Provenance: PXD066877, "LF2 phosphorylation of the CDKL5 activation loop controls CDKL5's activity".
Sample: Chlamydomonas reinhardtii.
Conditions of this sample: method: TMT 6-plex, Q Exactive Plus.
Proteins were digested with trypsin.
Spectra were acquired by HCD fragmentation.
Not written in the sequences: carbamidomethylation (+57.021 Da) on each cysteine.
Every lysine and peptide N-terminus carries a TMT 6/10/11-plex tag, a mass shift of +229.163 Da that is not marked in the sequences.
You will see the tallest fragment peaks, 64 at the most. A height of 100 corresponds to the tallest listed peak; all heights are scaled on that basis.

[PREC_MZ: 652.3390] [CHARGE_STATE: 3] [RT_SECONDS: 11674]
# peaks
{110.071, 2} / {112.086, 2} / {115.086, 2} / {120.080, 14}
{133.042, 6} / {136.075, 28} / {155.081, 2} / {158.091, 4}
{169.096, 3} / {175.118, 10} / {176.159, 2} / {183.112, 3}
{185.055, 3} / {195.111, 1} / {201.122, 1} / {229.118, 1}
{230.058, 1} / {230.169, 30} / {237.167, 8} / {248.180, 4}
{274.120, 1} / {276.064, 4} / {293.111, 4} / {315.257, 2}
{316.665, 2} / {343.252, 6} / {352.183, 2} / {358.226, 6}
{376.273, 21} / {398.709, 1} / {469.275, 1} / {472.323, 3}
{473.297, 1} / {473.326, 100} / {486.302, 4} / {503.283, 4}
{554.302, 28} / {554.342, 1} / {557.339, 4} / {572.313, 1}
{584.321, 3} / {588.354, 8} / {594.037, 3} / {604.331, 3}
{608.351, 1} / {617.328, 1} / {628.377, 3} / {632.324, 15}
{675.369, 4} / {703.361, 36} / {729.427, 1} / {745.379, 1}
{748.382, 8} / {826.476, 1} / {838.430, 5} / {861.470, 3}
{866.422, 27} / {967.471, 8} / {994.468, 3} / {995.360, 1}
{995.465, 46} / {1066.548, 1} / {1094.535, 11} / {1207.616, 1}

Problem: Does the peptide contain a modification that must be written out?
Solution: None to report.

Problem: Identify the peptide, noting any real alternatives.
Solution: ICEAYEVLCDPK (very high, 99%)

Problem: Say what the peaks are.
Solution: 473.326 is y_2 | 995.465 is b_6 | 703.361 is b_4 | 230.169 is intact tag | 136.075 is immonium Y | 866.422 is b_5 | 376.273 is y_1 | 632.324 is b_3 | 1094.535 is b_7 | 237.167 is y_2++ | 588.354 is y_3 | 967.471 is a_6 | 748.382 is y_4 | 133.042 is immonium C(cam) | 343.252 is b_1 | 838.430 is a_5 | 276.064 is internal-CD | 503.283 is b_2 | 293.111 is internal-YE | 675.369 is a_4 | 604.331 is a_3 | 861.470 is y_5 | 315.257 is a_1 | 1207.616 is b_8 | 274.120 is internal-LC | 229.118 is internal-EV | 201.122 is internal-EV-CO

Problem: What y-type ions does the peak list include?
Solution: y1, y2, y3, y4 and y5.

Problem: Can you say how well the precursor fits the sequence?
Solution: The expected m/z is 652.3388, making the error +0.3 ppm.

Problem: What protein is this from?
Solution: Uncharacterized protein (CHLRE_12g511050v5, A8IKR9), residues 50 to 61 (shared; other genes: 1).

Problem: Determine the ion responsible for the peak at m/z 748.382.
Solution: Peak at m/z 748.382, assigned y_4: the last 4 residues (CDPK), charge 1+.